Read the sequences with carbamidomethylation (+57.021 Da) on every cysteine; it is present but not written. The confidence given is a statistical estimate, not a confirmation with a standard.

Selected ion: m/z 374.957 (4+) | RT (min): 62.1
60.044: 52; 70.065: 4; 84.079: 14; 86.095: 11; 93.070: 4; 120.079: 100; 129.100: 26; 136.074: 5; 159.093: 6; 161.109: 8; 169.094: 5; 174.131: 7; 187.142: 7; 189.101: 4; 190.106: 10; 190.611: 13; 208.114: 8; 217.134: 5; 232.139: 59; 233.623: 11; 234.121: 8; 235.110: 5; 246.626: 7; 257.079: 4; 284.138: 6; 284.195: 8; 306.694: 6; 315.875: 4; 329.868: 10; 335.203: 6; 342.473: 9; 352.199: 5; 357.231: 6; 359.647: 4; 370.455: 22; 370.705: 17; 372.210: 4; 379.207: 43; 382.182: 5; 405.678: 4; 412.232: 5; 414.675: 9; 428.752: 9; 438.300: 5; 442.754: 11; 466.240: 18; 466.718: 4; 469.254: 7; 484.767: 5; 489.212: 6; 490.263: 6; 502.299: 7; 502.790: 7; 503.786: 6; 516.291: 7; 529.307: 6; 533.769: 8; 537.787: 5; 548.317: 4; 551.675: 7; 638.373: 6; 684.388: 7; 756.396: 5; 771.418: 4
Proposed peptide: GKKPWSLSFSFGR
Chance of being right: 0.90
Next best: none in contention
Formula: C71H105N19O17
Theoretical neutral mass: 1495.7936 Da
Explained intensity: 56%
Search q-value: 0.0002
Stretches of unproven order: G1-S6, L7-S8, G12-R13
Fragment matches: 232.139 is y2 +GR; 379.207 is y3 +F; 190.106 is y3++; 466.240 is y4 +S; 233.623 is y4++; 684.388 is b6; 442.754 is b8++ +LS; 516.291 is b9++ +F; 169.094 is b2-NH3; 370.455 is prec-H2O++++; 370.705 is prec-NH3++++; 284.138 is int PW; 412.232 is int KPW; 60.044 is S immonium; 70.065 is P immonium; 86.095 is L/I immonium; 120.079 is F immonium; 159.093 is W immonium

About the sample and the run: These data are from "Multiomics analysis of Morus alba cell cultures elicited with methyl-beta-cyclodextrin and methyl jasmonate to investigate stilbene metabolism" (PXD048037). The sample was obtained from Morus alba. Sample conditions: material: suspension culture cells; extract: total protein, phenol extraction, tryptic digest; time: 72 h. Digested with trypsin. Precursors were fragmented using CID; instrument: 6550 iFunnel Q-TOF LC/MS.